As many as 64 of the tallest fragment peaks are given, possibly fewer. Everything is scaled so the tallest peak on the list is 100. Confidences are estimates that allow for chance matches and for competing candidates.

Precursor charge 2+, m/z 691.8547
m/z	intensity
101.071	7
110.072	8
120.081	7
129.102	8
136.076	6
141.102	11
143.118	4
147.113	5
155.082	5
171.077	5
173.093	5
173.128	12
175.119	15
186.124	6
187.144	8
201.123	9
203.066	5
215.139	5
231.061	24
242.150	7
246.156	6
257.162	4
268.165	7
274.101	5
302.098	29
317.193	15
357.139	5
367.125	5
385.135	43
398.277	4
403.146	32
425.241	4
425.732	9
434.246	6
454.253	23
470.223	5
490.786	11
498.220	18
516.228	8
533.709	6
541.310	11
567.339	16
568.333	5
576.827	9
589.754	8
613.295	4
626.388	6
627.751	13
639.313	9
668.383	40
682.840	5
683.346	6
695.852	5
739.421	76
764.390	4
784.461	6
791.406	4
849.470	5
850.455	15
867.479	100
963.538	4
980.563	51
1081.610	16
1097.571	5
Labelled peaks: 867.48 is y_8+, 739.42 is y_7+, 980.56 is y_9+, 385.14 is b_4-H2O+, 668.38 is y_6+, 403.15 is b_4+, 302.10 is b_3+, 231.06 is b_2+, 454.25 is y_4+, 498.22 is b_5-H2O+, 1081.61 is y_10+, 567.34 is y_5+, 850.46 is y_8-NH3+, 317.19 is y_3+, 175.12 is y_1+, 541.31 is y_10++, 490.79 is y_9++, 576.83 is y_11++, 425.73 is y_8-NH3++, 187.14 is TL-CO internal, 516.23 is b_5+, 110.07 is imm. H, 101.07 is imm. Q, 242.15 is LQ internal, 246.16 is y_2+, 683.35 is prec-NH3++, 434.25 is y_8++, 155.08 is AT-H2O internal, 203.07 is a_2+, 849.47 is y_8-H2O+, 274.10 is a_3+, 215.14 is TL internal, 173.09 is AT internal, 963.54 is y_9-NH3+, 425.24 is y_8-H2O++
ID: DN(+0.98)ATLQATLHAAR
Confidence: high
Molecular formula: C57H95N19O21
Monoisotopic mass: 1381.6950 Da
Cleavages seen: 11 of 12
Protein: Laminin subunit alpha-5 (LAMA5, O15230)
Taxon: Homo sapiens
Precursor neutral mass: 1381.695 Da
Order not fixed by the main ion series: D1-N2

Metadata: Material from Homo sapiens was analysed. Experimental condition: material: lung tissue; clinical group: adjacent non-malignant lung tissue; method: nanoLC-MS/MS, Q Exactive Plus, data-dependent, label-free. Protein digestion was performed with trypsin. Fragmented using HCD.